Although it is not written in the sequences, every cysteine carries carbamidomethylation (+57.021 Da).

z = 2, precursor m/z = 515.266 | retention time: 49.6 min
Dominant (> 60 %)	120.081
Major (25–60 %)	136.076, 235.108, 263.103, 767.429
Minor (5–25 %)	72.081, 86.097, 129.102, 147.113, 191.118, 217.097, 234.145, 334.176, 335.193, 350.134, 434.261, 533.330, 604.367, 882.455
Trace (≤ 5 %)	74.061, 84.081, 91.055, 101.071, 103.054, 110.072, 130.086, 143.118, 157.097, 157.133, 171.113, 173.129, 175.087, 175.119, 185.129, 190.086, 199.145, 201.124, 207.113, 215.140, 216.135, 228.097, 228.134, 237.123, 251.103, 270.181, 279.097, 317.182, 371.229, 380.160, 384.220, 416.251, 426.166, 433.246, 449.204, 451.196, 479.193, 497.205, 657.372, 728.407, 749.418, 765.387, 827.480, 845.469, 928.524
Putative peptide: FDYAVVTSK - 0.99
Modified residues: none; Chemical formula: C48H72N10O15; Calculated mass: 1028.5179 Da; Precursor neutral mass: 1028.517 Da
Marked peaks: 72.08 imm(V), 74.06 imm(T), 84.08 imm(K-NH3), 120.08 imm(F), 129.10 y1-H2O, 130.09 y1-NH3, 136.08 imm(Y), 143.12 AV-CO internal, 147.11 y1, 171.11 AV internal, 173.13 VT-CO internal, 199.15 VV internal, 201.12 VT internal, 216.14 y2-H2O, 234.15 y2, 235.11 a2, 251.10 DY-CO internal, 263.10 b2, 270.18 AVV internal, 279.10 DY internal, 317.18 y3-H2O, 334.18 YAV internal, 335.19 y3, 350.13 DYA internal, 371.23 AVVT internal, 384.22 y7^2, 416.25 y4-H2O, 426.17 b3, 433.25 YAVV internal, 434.26 y4, 449.20 DYAV internal, 479.19 b4-H2O, 497.21 b4, 533.33 y5, 604.37 y6, 749.42 y7-H2O, 767.43 y7, 882.46 y8

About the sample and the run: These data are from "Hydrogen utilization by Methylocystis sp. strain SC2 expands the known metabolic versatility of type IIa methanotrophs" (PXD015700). The sample is from Methylocystis hydrogenophila. Sample conditions: strain: SC2; material: cells. For digestion, trypsin was used. What were the spectra measured on? Q Exactive.